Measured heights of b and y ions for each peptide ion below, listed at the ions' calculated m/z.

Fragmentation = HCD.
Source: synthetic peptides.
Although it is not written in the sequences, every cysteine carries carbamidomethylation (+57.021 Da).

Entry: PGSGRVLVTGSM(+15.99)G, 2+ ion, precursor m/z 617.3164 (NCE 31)
155.081	9	b2
223.075	62	y2
242.114	3	b3
310.107	23	y3
334.198	4	b7 2+
367.128	18	y4
383.732	8	b8 2+
434.256	10	b9 2+
455.236	8	b5
462.767	9	b10 2+
468.176	36	y5
506.283	22	b11 2+
554.305	9	b6
567.244	7	y6
579.800	12	b12 2+
667.389	36	b7
766.457	100	b8
867.505	44	b9
924.526	44	b10
992.519	4	y10
1011.558	44	b11
1079.551	11	y11
1136.573	19	y12

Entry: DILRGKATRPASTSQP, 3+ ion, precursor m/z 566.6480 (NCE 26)
116.071	42	y1
506.307	1	b9 2+
633.867	2	b12 2+
684.391	9	b13 2+
727.907	24	b14 2+
791.937	100	b15 2+

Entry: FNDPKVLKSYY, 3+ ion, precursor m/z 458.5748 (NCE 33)
182.081	100	y1
262.119	43	b2
345.145	13	y2
377.146	49	b3
450.763	13	y7 2+
499.289	82	y8 2+
560.271	25	y4
613.824	7	y10 2+
673.356	25	y5
772.424	37	y6
900.519	23	y7
997.572	8	y8

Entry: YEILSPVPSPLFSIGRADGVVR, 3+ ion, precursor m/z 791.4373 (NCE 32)
175.119	8	y1
293.113	55	b2
406.197	21	b3
430.277	23	y4
519.281	2	b4
606.313	2	b5
616.341	1	y6
693.896	5	y13 2+
737.412	2	y14 2+
785.939	52	y15 2+
835.473	6	y16 2+
883.999	100	y17 2+
927.515	63	y18 2+
984.057	31	y19 2+
1040.599	9	y20 2+
1570.870	2	y15

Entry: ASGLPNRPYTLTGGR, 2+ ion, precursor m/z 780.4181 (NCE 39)
159.076	10	b2
175.119	38	y1
216.098	30	b3
232.140	5	y2
289.162	12	y3
329.182	5	b4
390.210	16	y4
432.732	3	y8 2+
503.294	11	y5
510.783	4	y9 2+
604.341	13	y6
616.331	19	y11 2+
696.379	12	b7
701.383	5	y13 2+
767.405	10	y7
864.457	100	y8
956.495	6	b9
1057.542	10	b10
1170.627	13	b11
1231.654	2	y11
1271.674	3	b12
1328.696	3	b13
1385.717	6	b14

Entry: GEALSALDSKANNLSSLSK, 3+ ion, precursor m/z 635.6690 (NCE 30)
147.113	5	y1
187.071	56	b2
258.108	53	b3
371.193	4	b4
458.225	4	b5
529.262	2	b6
531.301	3	y10 2+
574.817	11	y11 2+
632.331	21	y12 2+
688.873	33	y13 2+
724.391	30	y14 2+
767.907	100	y15 2+
824.449	26	y16 2+
859.968	31	y17 2+
1061.595	7	y10
1148.627	10	y11
1263.654	15	y12
1376.738	3	y13

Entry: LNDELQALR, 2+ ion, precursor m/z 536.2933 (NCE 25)
175.119	15	y1
228.134	44	b2
288.203	11	y2
343.161	16	b3
359.240	33	y3
422.730	2	y7 2+
472.204	16	b4
479.751	10	y8 2+
487.299	54	y4
585.288	5	b5
600.383	51	y5
713.346	3	b6
729.425	27	y6
784.384	3	b7
844.452	100	y7
897.468	1	b8
958.495	36	y8

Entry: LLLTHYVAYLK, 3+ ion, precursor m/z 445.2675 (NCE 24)
147.113	8	y1
227.175	19	b2
260.197	4	y2
423.260	3	y3
447.248	43	y7 2+
494.297	5	y4
497.771	32	y8 2+
554.313	100	y9 2+
593.366	7	y5
610.856	56	y10 2+
756.429	15	y6
893.488	7	y7
994.536	4	y8
1074.598	2	b9